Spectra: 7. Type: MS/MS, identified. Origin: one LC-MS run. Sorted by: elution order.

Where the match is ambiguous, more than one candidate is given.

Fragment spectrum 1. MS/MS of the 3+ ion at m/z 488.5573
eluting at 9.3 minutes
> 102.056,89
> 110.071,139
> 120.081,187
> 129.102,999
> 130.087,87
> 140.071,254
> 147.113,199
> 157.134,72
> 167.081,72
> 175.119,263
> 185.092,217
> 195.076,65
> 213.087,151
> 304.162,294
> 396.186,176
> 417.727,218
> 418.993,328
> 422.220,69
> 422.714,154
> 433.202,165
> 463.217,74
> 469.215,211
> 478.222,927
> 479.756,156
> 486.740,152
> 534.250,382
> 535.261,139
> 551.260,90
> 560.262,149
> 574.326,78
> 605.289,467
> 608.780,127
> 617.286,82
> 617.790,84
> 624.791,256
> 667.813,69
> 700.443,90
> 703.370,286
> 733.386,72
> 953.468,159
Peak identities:
mz,ion
102.056,a1
175.119,y1
213.087,b2-18
304.162,y2
422.220,y7-18^2
422.714,y7-17^2
433.202,y3
486.740,y8-18^2
534.250,y4
551.260,y9-18^2
560.262,y9^2
605.289,y5
608.780,y10-17^2
617.286,y10^2
617.790,y10^2 iso1
667.813,y11^2
733.386,y6
Plausible peptides:
  ETNEEQKATEER (prob. 99%)

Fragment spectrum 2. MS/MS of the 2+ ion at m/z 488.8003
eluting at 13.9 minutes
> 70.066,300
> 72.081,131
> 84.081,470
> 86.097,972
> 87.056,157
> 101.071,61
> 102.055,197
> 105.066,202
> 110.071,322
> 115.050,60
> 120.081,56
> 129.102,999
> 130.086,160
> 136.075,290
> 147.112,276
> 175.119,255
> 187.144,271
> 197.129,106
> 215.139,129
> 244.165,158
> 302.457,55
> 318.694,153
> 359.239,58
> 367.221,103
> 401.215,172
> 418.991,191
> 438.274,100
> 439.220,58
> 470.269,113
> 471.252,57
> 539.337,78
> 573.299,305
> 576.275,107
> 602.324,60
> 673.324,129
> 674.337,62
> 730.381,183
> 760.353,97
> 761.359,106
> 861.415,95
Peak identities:
mz,ion
70.066,imm P
84.081,imm K-17
86.097,imm L/I
129.102,y1-18
130.086,y1-17
147.112,y1
244.165,y2
318.694,b6^2
367.221,b7^2
438.274,y4
Plausible peptides:
  TPIRAPPPK (prob. 99%)

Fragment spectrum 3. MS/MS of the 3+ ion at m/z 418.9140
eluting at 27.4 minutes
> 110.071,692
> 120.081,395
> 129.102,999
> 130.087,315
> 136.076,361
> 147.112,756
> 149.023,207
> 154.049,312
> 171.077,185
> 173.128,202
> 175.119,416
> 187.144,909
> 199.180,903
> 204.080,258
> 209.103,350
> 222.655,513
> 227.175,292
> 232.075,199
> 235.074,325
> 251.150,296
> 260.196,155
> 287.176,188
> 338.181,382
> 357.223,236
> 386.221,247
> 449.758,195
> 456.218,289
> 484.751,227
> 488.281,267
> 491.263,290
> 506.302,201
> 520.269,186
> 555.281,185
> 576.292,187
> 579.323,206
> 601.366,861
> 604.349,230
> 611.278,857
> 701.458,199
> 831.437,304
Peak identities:
mz,ion
175.119,y1
222.655,y3^2
287.176,y4^2
357.223,b3
449.758,y7^2
506.302,y8^2
Plausible peptides:
  SRLPVEELRR (prob. 90%)

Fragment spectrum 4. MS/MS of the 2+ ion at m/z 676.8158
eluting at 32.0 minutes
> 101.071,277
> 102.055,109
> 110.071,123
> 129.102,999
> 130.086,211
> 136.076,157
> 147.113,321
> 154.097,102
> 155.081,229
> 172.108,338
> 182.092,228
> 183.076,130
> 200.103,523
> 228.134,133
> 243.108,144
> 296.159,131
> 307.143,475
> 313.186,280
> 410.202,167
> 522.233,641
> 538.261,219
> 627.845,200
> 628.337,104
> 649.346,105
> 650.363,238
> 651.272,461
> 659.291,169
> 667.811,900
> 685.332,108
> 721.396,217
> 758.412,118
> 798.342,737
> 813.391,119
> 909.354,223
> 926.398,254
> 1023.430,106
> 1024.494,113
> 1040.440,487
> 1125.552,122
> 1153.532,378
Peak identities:
mz,ion
101.071,a1
102.055,imm E
129.102,y1-18
130.086,y1-17
147.113,y1
172.108,a2
182.092,b2-18
183.076,b2-17
200.103,b2
228.134,LN internal
243.108,NQ internal
296.159,b3-17
307.143,y2
313.186,b3
410.202,b4-17
522.233,y4
538.261,b5-17
651.272,y5
667.811,parent-18^2
685.332,b6-17
798.342,y6
813.391,b7-18
926.398,y7
1040.440,y8
1153.532,y9
Plausible peptides:
  QALNQFESQC[Carbamidomethyl]K (prob. 99%)

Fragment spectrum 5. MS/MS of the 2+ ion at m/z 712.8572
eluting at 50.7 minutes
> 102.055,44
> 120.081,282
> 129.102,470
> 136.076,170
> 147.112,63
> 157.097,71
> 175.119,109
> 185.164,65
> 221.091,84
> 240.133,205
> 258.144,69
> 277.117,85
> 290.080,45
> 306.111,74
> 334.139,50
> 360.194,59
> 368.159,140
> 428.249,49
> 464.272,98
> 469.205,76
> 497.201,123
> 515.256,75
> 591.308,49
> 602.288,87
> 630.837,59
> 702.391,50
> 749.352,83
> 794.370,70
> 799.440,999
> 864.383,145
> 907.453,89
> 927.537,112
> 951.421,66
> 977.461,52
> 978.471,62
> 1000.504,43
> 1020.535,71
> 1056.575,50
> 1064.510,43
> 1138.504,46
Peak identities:
mz,ion
102.055,imm E
129.102,y1-18
147.112,y1
306.111,b3
794.370,y7
907.453,y8
1020.535,y9
Plausible peptides:
  TGM[Oxidation]VLLC[Carbamidomethyl]GEITSK (prob. 90%)
Probable co-eluting peptide: GVEC[Carbamidomethyl]IDFSPNER (2+), giving b2 157.097, y1 175.119, y4 515.256, y5 602.288, y6 749.352, y7 864.383, y8 977.461

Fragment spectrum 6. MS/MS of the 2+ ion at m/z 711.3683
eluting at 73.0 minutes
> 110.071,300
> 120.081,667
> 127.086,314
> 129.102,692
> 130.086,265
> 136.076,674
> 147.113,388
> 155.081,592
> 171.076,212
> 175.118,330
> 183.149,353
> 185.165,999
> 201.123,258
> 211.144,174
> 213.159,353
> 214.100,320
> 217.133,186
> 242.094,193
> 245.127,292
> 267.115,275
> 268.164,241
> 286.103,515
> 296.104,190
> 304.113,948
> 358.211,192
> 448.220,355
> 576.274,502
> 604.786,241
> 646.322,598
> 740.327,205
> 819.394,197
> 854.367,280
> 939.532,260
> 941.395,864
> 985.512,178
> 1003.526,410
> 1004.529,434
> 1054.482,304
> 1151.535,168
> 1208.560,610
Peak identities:
mz,ion
120.081,imm F
129.102,y1-18
130.086,y1-17
147.113,y1
185.165,a2
201.123,y2-17
213.159,b2
268.164,LGP internal
576.274,y10^2
604.786,y11^2
740.327,y6
854.367,y7
941.395,y8
1054.482,y9
1151.535,y10
1208.560,y11
Plausible peptides:
  VLGPLSNMDEFAK picked at isotope +1 (prob. 90%)

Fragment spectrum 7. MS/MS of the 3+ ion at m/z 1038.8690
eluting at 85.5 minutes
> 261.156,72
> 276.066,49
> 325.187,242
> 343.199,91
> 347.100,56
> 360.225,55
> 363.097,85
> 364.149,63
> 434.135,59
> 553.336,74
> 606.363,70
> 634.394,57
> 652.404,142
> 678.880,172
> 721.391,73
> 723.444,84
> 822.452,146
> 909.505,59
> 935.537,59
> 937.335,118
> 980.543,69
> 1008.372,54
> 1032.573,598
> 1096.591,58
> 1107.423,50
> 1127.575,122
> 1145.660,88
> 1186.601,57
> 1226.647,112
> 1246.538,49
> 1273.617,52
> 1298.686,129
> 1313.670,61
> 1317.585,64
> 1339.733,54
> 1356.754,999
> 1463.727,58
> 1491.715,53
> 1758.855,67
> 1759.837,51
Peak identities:
mz,ion
261.156,y3
276.066,C[Carbamidomethyl]D internal
325.187,b4-18
343.199,b4
347.100,C[Carbamidomethyl]DA internal
360.225,y4
363.097,SC[Carbamidomethyl]D internal
434.135,SC[Carbamidomethyl]DA internal
553.336,b6
606.363,y6
634.394,b7-18
652.404,b7
678.880,y13^2
721.391,y7
723.444,b8
909.505,b10
980.543,b11
1032.573,y10
1127.575,b12
1145.660,y11
1226.647,b13
1313.670,b14
1339.733,y13-17
1356.754,y13
1463.727,y29-18^2
1758.855,b18
Plausible peptides:
  IGATPIVAGEAM[Oxidation]VSC[Carbamidomethyl]DAVPNLPTIDFVVGGK (prob. 99%)

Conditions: The specimen is from Nasonia vitripennis. The proteins had been digested by trypsin. The mass spectrometer was Q Exactive HF.